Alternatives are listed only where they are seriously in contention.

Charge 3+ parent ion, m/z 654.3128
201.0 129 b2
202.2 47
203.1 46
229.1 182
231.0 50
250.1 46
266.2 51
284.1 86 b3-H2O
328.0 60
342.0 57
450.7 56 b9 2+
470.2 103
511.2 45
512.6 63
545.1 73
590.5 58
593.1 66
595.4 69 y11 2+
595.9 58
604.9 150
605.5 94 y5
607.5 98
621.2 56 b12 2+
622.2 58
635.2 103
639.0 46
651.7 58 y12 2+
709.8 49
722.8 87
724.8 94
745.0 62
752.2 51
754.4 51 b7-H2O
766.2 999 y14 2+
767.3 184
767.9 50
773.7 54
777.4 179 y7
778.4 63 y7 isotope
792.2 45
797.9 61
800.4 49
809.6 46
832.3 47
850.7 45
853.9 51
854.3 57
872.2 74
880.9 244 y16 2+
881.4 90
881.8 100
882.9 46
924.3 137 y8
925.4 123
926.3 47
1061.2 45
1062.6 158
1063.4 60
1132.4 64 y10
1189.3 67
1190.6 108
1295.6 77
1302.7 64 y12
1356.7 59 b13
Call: SITEPMLGAHFGDAIMDR [very strong, 99%]
Modified residues: none; Monoisotopic mass: 1959.9183 Da; Backbone bonds with an ion: 10 of 17

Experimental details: The sample was obtained from Arabidopsis thaliana. The enzyme used for digestion was trypsin. Instrument: Orbitrap Fusion (fragmentation by HCD). Fragment m/z values are accurate only to about 0.5.